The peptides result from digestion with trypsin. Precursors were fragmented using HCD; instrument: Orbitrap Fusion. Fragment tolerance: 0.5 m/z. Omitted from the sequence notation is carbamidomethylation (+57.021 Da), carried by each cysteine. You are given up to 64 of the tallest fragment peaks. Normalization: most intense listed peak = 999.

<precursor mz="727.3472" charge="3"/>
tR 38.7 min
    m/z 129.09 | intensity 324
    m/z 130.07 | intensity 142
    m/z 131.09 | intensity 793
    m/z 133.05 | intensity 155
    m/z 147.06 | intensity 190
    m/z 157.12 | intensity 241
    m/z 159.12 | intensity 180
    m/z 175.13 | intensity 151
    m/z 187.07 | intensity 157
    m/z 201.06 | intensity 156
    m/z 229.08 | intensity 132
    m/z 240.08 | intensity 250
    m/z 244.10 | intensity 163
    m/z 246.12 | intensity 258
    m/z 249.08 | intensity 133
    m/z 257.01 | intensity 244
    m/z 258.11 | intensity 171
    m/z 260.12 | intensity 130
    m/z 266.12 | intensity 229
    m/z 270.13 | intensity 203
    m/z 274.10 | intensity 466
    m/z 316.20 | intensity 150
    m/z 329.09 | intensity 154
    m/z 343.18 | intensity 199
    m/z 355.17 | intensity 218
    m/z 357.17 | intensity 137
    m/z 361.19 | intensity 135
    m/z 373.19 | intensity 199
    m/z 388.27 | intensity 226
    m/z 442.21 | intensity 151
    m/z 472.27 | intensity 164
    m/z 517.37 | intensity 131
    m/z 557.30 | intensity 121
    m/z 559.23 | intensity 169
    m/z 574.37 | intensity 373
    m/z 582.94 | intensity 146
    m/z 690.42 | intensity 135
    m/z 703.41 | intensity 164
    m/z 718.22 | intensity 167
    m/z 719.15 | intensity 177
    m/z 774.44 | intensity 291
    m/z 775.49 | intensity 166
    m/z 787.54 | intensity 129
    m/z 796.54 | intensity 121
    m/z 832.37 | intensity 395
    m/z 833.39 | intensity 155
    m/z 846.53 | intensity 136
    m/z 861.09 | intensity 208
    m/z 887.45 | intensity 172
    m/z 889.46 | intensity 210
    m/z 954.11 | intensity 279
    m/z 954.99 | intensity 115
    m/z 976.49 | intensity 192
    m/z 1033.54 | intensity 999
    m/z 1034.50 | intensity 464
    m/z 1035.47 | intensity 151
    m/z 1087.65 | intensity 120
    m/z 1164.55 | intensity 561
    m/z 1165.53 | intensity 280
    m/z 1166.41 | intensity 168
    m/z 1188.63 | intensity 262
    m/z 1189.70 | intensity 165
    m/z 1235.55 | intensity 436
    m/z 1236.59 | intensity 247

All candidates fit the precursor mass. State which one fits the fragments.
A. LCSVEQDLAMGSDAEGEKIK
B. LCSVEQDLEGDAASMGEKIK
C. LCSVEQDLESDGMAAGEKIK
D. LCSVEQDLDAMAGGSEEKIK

Option A.

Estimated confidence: very strong, 99%
Peak identities: 129.09 y1-H2O, 131.09 y2 2+, 147.06 y1, 246.12 a2, 260.12 y2, 274.10 b2, 343.18 b3-H2O, 361.19 b3, 388.27 y3, 442.21 b4-H2O, 517.37 y4, 557.30 y5-NH3, 574.37 y5, 582.94 y11 2+, 703.41 y6, 774.44 y7, 775.49 y7 13C, 787.54 y15-H2O 2+, 796.54 y15 2+, 832.37 b7 or b16 2+, 861.09 y16 2+, 889.46 y8, 954.11 y18 2+, 976.49 y9, 1033.54 y10, 1034.50 y10 13C, 1164.55 y11, 1165.53 y11 13C, 1235.55 y12, 1236.59 y12 13C